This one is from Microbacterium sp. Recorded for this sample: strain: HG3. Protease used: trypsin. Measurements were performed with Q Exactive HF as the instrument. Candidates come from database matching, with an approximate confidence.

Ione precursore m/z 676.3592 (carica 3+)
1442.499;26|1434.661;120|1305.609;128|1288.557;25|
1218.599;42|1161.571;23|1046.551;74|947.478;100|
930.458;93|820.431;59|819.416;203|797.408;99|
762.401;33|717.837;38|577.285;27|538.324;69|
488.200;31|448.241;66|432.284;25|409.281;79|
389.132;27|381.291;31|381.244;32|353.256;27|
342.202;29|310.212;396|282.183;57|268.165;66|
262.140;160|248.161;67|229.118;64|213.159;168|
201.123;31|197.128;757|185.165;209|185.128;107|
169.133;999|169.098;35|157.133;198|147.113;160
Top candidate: IAPVLVESGDVQGGKESVDK
Confidence in the match: 99%
Runners-up: none found
Mods: none
Monoisotopic mass: 2026.0582 Da
Mass error: -1.2 ppm
Bonds covered: 15 of 19
Observed mass: 2026.056 Da
Fragment ions: 147.113 y1, 262.140 y2, 448.241 y4, 577.285 y5, 762.401 y7, 819.416 y8, 947.478 y9, 1046.551 y10, 1161.571 y11, 1218.599 y12, 1305.609 y13, 1434.661 y14, 717.837 y14^2, 185.128 b2, 282.183 b3, 381.244 b4, 930.458 y9-17, 157.133 a2, 353.256 a4, 268.165 internal APV, 310.212 internal PVL, 342.202 internal LVE, 389.132 internal ESGD, 409.281 internal PVLV, 538.324 internal PVLVE